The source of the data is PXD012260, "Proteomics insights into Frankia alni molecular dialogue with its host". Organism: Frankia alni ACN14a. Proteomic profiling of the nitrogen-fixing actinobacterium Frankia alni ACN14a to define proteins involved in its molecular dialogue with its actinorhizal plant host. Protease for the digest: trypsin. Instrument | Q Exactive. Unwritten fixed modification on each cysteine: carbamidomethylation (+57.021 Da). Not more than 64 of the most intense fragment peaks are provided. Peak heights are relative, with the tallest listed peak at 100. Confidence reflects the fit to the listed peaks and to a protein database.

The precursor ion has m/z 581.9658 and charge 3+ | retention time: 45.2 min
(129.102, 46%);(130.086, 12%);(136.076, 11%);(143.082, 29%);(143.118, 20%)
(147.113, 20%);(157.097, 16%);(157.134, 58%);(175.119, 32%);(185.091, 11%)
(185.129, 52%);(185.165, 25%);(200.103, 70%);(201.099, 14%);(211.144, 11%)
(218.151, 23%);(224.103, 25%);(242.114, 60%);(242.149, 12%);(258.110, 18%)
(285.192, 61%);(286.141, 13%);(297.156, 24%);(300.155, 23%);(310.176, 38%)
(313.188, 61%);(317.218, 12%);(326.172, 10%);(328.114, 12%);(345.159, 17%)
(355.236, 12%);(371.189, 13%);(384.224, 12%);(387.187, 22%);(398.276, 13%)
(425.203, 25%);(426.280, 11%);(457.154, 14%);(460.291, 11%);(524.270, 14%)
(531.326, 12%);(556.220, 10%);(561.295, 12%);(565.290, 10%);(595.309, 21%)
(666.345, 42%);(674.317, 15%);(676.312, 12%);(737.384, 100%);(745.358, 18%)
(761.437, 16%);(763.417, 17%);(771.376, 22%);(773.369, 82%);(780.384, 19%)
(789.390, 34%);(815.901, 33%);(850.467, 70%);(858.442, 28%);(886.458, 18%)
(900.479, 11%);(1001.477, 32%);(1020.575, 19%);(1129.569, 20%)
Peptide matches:
1) IAADLMKDIPDDEVAK, very strong, 99%
Mods: none | Elemental formula: C75H126N18O27S | Precursor mass error: -0.3 ppm | Matched intensity: 38% | Cleavages seen: 12 of 15 | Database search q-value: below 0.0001 | Protein: Amidohydrolase-related domain-containing protein (FRAAL3131, Q0RL30) | Position in protein: 344-359 | Organism: Frankia alni | Measured neutral mass: 1742.876 Da
Identified fragments:
mz,ion
147.11,y1
218.15,y2
317.22,y3
561.30,y5
676.31,y6
773.37,y7
387.19,y7^2
886.46,y8
1001.48,y9
1129.57,y10
565.29,y10^2
780.38,y14^2
815.90,y15^2
185.13,b2
371.19,b4
858.44,b8
129.10,y1-H2O
130.09,y1-NH3
771.38,y14-H2O^2
157.13,a2
258.11,AAD internal
300.16,ADL internal
326.17,DIP internal
328.11,PDD internal
457.15,PDDE internal
Likely also present: AAGLIAAAVDYK (2+, m/z 581.83): b2 143.08, b3 200.10, y2 310.18, b4 313.19, y3 425.20, y4 524.27, y5 595.31, y6 666.35, y7 737.38, y8 850.47, y10 1020.58